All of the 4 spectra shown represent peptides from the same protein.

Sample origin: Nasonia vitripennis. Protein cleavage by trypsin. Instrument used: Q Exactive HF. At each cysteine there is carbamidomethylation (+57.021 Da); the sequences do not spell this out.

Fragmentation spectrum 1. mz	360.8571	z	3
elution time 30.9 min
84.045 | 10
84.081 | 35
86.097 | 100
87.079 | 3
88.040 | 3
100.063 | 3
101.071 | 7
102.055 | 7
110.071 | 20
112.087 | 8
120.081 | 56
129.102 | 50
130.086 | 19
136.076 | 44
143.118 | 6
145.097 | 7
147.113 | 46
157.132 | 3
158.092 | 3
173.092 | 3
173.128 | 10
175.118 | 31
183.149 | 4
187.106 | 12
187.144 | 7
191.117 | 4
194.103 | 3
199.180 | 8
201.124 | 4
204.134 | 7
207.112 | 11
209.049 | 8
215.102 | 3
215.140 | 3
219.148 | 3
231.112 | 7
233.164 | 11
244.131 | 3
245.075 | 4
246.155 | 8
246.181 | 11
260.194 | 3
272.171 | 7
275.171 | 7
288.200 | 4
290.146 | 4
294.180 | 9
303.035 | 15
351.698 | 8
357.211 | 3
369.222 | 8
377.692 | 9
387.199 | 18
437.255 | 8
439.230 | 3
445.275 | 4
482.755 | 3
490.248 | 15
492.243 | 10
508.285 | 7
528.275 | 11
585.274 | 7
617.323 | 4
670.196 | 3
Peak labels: imm. E-H2O = 84.045, imm. K-NH3 = 84.081, a_1 = 88.040, imm. E = 102.055, imm. F = 120.081, y_1-H2O = 129.102, y_1-NH3 = 130.086, y_1 = 147.113, b_3²⁺ = 173.092, b_2 = 244.131, y_2 = 246.181, y_3-H2O = 357.211, y_4 = 490.248, b_4 = 492.243
Potential peptides: {"DKTFVDEVK": 0.99}

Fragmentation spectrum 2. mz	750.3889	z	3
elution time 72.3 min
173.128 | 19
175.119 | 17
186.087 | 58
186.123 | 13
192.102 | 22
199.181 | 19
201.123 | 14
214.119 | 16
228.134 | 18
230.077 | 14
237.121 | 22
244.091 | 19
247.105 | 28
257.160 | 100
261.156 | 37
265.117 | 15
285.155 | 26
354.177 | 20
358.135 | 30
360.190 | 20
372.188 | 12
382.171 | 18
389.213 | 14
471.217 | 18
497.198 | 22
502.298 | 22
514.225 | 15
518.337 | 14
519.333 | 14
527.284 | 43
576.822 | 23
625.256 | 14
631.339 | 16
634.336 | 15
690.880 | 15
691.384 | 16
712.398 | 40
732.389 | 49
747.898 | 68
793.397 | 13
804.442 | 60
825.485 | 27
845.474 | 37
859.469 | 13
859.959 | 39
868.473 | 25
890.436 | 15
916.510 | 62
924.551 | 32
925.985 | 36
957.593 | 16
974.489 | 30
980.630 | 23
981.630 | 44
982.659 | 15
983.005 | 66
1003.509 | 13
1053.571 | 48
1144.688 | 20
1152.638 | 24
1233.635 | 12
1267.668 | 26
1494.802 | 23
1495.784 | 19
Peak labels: b_3 = 186.087, internal VN-CO = 186.123, internal VN = 214.119, internal IN = 228.134, internal ND = 230.077, internal DQ = 244.091, a_4 = 257.160, y_2 = 261.156, b_4 = 285.155, internal NDQ = 358.135, y_3-NH3 = 372.188, b_5-NH3 = 382.171, y_3 = 389.213, internal NDQI = 471.217, b_6-NH3 = 497.198, y_4 = 502.298, b_6 = 514.225, y_9²⁺ = 527.284, y_10²⁺ = 576.822, b_7-NH3 = 625.256, y_5 = 631.339, y_11²⁺ = 634.336, y_12²⁺ = 690.880, y_12²⁺ 13C = 691.384, y_6 = 732.389, y_13²⁺ = 747.898, y_14²⁺ = 804.442, y_7 = 845.474, y_15-H2O²⁺ = 859.469, y_15-NH3²⁺ = 859.959, y_15²⁺ = 868.473, y_8 = 916.510, y_16²⁺ = 925.985, y_17-NH3²⁺ = 974.489, y_17²⁺ = 983.005, y_9 = 1053.571, y_10 = 1152.638, y_11 = 1267.668, y_13 = 1494.802
Potential peptides: {"AGGVNDQINLDVHAITELQNK": 0.99}

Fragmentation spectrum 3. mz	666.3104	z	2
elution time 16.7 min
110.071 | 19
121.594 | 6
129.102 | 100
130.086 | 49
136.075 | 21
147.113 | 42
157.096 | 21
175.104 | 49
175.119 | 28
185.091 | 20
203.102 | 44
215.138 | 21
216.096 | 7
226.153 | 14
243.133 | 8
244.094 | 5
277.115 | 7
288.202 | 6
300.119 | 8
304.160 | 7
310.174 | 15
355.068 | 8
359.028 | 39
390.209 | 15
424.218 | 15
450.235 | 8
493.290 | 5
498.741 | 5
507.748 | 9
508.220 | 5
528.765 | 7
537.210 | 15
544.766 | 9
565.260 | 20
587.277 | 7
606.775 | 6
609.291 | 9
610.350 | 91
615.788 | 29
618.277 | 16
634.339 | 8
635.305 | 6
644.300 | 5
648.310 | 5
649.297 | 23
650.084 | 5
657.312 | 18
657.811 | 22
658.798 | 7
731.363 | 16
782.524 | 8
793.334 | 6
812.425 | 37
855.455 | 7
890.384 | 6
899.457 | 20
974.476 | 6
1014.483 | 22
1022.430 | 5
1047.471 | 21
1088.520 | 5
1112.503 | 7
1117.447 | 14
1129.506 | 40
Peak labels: y_1-H2O = 129.102, y_1-NH3 = 130.086, imm. Y = 136.075, y_1 = 147.113, b_2-H2O = 185.091, b_2 = 203.102, b_3-H2O = 300.119, y_2 = 310.174, y_3 = 424.218, y_7²⁺ = 450.235, y_8-H2O²⁺ = 498.741, y_8²⁺ = 507.748, y_9²⁺ = 565.260, y_4 = 587.277, y_10-H2O²⁺ = 606.775, y_10²⁺ = 615.788, precursor-H2O²⁺ = 657.312, precursor-H2O²⁺ 13C = 657.811, y_6 = 812.425, b_8-H2O = 890.384, y_7 = 899.457, y_8 = 1014.483, b_9 = 1022.430, y_9-NH3 = 1112.503, y_9 = 1129.506
Potential peptides: {"TTDDSPKYNYK": 0.99}

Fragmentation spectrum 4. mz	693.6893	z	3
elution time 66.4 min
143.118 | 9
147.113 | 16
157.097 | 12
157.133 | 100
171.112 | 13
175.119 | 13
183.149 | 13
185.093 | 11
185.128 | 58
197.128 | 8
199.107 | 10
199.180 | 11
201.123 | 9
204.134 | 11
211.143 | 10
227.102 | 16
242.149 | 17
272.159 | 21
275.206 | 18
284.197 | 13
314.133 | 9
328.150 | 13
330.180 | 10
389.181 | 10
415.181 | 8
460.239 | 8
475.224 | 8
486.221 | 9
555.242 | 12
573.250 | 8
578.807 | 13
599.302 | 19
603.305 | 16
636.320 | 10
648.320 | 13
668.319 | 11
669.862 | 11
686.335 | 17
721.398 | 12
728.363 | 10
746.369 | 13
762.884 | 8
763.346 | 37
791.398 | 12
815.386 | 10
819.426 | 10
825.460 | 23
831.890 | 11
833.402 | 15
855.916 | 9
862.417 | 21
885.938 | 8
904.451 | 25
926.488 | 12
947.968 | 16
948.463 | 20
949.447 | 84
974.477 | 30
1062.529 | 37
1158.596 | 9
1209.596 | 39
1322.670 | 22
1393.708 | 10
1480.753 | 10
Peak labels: y_1 = 147.113, internal SP-CO = 157.097, a_2 = 157.133, internal SP = 185.093, b_2 = 185.128, internal PE-CO = 199.107, internal IS = 201.123, internal PE = 227.102, b_3 = 272.159, y_2 = 275.206, internal SPE = 314.133, internal PET = 328.150, internal SPET = 415.181, y_8²⁺ = 475.224, internal PETSA = 486.221, b_6 = 599.302, y_16³⁺ = 603.305, y_5 = 648.320, b_7-H2O = 668.319, b_7 = 686.335, y_6 = 763.346, y_14²⁺ = 791.398, y_15²⁺ = 855.916, y_7 = 862.417, y_16²⁺ = 904.451, y_17²⁺ = 947.968, y_17²⁺ 13C = 948.463, y_8 = 949.447, y_9 = 1062.529, y_10 = 1209.596, y_11 = 1322.670, y_12 = 1393.708, y_13 = 1480.753
Potential peptides: {"AISPETSALFISVDEDEKK": 0.99}

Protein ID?
Alanine--tRNA ligase (A0A7M7QGL2).

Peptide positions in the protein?
AGGVNDQINLDVHAITELQNK (455-475), TTDDSPKYNYK (479-489), DKTFVDEVK (514-522), AISPETSALFISVDEDEKK (883-901).

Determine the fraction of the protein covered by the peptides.
The peptides cover 60 of the 1180 residues, i.e. 5%.